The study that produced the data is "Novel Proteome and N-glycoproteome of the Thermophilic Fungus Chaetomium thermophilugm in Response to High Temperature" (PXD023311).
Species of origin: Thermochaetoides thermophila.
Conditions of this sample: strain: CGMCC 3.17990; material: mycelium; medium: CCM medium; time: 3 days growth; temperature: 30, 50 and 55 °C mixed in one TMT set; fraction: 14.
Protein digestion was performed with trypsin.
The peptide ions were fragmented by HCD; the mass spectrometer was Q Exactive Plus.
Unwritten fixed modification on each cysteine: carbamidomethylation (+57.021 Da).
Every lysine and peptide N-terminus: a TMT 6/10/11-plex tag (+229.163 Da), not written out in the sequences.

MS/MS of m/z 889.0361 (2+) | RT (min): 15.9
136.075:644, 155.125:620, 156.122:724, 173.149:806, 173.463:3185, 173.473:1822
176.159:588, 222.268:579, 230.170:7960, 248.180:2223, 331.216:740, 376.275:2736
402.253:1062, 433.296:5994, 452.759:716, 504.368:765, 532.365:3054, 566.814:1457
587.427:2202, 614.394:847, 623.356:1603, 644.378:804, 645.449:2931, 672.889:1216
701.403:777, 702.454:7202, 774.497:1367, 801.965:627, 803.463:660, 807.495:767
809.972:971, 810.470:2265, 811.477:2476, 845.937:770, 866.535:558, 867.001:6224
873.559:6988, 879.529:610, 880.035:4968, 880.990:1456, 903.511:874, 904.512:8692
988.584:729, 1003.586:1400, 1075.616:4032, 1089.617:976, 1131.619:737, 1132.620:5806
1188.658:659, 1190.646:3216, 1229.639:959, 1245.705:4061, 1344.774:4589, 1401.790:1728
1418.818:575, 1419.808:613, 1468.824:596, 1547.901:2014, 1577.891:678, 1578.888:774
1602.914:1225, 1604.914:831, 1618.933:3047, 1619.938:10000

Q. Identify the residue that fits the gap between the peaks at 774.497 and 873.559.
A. gap=99.062; residue=valine (V); residue mass=99.068

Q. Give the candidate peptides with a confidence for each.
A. KDSDVEIVGK
Certainty: 0.99
Close rivals: none found

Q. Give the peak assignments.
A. 376.28 y1 +K; 433.30 y2 +G; 532.37 y3 +V; 645.45 y4 +I; 774.50 y5 +E; 873.56 y6 +V; 988.58 y7 +D; 1075.62 y8 +S; 1190.65 y9 +D; 587.43 b1 +K; 702.45 b2 +D; 904.51 b4 +SD; 1003.59 b5 +V; 1132.62 b6 +E; 566.81 b6(2+); 1245.71 b7 +I; 623.36 b7(2+); 1344.77 b8 +V; 672.89 b8(2+); 1401.79 b9 +G; 701.40 b9(2+); 880.04 p-H2O(2+); 230.17 whole tag

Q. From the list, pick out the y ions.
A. y1, y2, y3, y4, y5, y6, y7, y8 and y9.

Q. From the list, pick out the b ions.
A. b1, b2, b4, b5, b6, b7, b8 and b9.

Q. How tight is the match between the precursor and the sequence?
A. The error is -1.4 ppm, given a calculated m/z of 889.0374.